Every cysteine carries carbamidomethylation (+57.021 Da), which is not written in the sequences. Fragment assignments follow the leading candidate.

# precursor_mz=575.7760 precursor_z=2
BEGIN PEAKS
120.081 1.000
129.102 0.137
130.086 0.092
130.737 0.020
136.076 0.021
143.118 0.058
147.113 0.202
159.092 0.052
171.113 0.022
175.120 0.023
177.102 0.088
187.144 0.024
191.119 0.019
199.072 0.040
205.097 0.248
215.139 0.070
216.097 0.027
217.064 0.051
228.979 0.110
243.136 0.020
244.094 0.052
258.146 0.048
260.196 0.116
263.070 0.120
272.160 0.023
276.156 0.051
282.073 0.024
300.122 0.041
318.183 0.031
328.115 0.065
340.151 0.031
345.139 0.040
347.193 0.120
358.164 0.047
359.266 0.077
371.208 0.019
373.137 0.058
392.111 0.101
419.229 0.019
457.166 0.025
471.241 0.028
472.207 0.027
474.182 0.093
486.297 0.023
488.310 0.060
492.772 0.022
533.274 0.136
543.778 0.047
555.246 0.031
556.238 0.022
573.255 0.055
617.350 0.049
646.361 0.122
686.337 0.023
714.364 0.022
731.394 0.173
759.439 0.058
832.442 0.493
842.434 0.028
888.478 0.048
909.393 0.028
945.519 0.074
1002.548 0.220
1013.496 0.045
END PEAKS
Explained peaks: 147.113 -> y1, 129.102 -> y1-H2O, 533.274 -> y4, 646.361 -> y5, 263.070 -> b2, 347.193 -> y3, 392.111 -> b3, 130.086 -> y1-NH3, 328.115 -> b3-CH4SO, 759.439 -> y6, 159.092 -> imm(W), 276.156 -> y2, 258.146 -> y2-H2O, 888.478 -> y7, 543.778 -> p-CH4SO^2+, 358.164 -> internal DEI, 199.072 -> b2-CH4SO, 340.151 -> internal DEI-H2O, 371.208 -> internal LWA
Rank 1: M(+15.99)DEILWAEK
Confidence: very strong, 99%
Runners-up: n/a
Modifications: oxidation on M1; Formula: C51H79N11O17S; Calculated monoisotopic mass: 1149.5376 Da; Intensity explained: 29%; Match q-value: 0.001

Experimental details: Recorded for this sample: organism: Metallosphaera javensis and Candidatus Micrarchaeota ARM-1; material: whole cells; treatment: co-culture with symbiont ARM-1. Peptides were produced with trypsin as the protease. Tandem mass spectra were obtained on Orbitrap Exploris 480 by means of HCD fragmentation.